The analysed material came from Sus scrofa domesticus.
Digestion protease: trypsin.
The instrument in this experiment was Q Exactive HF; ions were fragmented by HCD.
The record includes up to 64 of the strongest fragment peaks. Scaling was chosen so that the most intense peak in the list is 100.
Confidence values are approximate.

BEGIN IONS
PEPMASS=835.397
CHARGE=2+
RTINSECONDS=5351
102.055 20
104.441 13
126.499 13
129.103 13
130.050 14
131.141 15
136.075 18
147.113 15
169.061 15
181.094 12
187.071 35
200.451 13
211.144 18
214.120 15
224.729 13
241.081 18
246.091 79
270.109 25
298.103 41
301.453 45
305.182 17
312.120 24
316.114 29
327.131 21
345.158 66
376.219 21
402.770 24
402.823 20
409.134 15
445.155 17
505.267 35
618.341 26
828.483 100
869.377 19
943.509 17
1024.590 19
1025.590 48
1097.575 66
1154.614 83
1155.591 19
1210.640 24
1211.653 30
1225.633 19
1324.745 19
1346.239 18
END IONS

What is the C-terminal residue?
Lysine, i.e. K.

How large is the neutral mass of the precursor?
It is 1668.779 Da, since (m/z − 1.00728) × 2 gives that value.

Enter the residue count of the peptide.
A total of 17 residues.

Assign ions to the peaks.
102.06 a(1); 129.10 y(1)-H2O; 147.11 y(1); 169.06 b(2)-H2O; 187.07 b(2); 211.14 int(PL); 270.11 int(PGD); 298.10 b(3)-H2O; 305.18 y(3); 316.11 b(3); 327.13 int(GPGD); 376.22 y(4); 445.16 b(4); 505.27 y(5); 618.34 y(6); 828.48 y(8); 943.51 y(9); 1097.58 y(11); 1154.61 y(12); 1225.63 y(13)

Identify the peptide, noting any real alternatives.
EGEEAGPGDPLLEAASK
Assignment confidence: 0.99
Other possibilities: n/a

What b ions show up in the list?
b2, b3 and b4.

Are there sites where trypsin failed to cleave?
Missed cleavages: none.